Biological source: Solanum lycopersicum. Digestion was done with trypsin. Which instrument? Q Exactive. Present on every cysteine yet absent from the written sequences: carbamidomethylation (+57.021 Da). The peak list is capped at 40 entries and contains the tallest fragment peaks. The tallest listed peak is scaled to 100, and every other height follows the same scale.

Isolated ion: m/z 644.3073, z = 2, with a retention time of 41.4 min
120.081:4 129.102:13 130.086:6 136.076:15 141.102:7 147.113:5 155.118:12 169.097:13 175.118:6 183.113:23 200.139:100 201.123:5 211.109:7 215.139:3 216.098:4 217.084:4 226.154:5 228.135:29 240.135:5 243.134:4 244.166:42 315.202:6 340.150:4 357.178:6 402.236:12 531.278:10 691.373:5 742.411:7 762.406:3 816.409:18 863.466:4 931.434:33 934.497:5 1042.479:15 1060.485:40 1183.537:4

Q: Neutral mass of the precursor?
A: Take the m/z, subtract 1.00728, multiply what remains by 2, and you get 1286.600 Da.

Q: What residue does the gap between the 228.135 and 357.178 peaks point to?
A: The step is 129.043; glutamate (E) has residue mass 129.043 and matches it.

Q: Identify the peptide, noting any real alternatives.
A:
#1 NLEDGDIESAPK, secure

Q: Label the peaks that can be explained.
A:
200.139: a2
244.166: y2
1060.485: y10
931.434: y9
228.135: b2
816.409: y8
1042.479: y10-H2O
169.097: internal AP
129.102: y1-H2O
402.236: y4
531.278: y5
141.102: internal AP-CO
211.109: b2-NH3
315.202: y3
357.178: b3
130.086: y1-NH3
147.113: y1
226.154: y2-H2O
217.084: internal ES
243.134: internal LE
340.150: b3-NH3
215.139: internal LE-CO

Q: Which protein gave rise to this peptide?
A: Importin N-terminal domain-containing protein (LOC101260377, A0A3Q7I900), residues 737 to 748.

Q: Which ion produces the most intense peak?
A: For m/z 200.139, the assignment is a2: the first 2 residues (NL), charge 1+, minus CO.

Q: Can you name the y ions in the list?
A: y1, y2, y3, y4, y5, y8, y9 and y10.

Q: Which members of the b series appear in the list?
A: b2 and b3.